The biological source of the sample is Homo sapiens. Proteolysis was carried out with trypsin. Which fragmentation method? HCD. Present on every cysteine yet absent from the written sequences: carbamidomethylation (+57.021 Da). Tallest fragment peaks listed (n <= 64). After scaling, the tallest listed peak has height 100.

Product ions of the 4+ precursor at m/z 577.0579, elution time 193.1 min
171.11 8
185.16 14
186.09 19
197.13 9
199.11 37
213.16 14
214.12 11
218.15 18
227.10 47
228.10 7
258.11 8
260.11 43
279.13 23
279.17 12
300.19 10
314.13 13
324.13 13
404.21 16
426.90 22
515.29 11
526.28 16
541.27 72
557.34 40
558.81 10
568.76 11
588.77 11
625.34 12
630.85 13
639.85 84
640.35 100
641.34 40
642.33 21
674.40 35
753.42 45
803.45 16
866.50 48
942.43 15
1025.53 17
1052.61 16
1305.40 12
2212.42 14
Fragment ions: 171.11: b2; 185.16: internal-LV-CO; 186.09: internal-GQ; 199.11: internal-EP-CO; 213.16: internal-LV; 214.12: y6 3+; 218.15: y2; 227.10: internal-EP; 258.11: internal-GEA; 260.11: internal-MQ; 314.13: internal-PES; 324.13: internal-HGE; 404.21: y4; 426.90: y12 3+; 526.28: internal-PESVL; 541.27: y5; 625.34: b6-NH3; 630.85: y12-H2O 2+; 639.85: y12 2+; 640.35: y6; 753.42: y7; 866.50: y8; 1052.61: y10
Peptide candidates:
1. GIMQLVGQAEPESVLLVHGEAK 0.90
Mods: none | Theoretical neutral mass: 2304.2148 Da | Error: -5.3 ppm | Matched intensity: 69% | Bond coverage: 9 of 21 | Protein match: Integrator complex subunit 11 (INTS11, Q5TA45)